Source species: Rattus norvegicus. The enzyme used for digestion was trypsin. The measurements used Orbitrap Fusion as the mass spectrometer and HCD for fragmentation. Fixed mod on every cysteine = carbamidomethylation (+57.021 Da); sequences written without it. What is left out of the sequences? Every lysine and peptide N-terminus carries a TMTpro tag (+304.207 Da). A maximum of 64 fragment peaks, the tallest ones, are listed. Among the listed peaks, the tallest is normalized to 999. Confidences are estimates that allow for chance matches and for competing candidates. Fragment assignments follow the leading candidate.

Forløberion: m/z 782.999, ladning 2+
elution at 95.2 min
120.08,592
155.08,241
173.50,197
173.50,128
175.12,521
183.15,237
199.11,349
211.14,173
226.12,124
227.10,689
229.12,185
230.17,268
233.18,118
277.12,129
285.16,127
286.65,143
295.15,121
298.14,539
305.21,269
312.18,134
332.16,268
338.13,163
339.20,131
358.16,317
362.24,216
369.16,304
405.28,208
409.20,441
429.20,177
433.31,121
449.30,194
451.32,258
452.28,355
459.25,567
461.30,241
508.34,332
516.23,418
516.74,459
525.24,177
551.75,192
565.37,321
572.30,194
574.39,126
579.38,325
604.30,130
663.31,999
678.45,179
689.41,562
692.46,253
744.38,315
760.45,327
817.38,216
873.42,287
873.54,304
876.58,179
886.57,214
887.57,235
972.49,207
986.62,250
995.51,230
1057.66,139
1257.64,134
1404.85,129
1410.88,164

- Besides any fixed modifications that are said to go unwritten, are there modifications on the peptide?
  No reportable modification.

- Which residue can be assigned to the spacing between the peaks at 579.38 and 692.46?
  The distance between the peaks is 113.08, which fits the residue mass of leucine or isoleucine (L/I), 113.08.

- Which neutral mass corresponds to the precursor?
  First m/z − 1.00728, then × 2: 1563.983 Da.

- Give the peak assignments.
  305.21 [whole tag]; 362.24 [b1]; 433.31 [a2]; 451.32 [y1]; 461.30 [b2]; 508.34 [y2]; 574.39 [b3]; 579.38 [y3]; 689.41 [b4]; 692.46 [y4]; 760.45 [b5]; 873.54 [b6]; 876.58 [y6]; 986.62 [b7]; 1057.66 [b8]

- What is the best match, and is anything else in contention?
  GVLDALLAGK (almost certain, 99%)

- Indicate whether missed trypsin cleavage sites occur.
  No missed sites.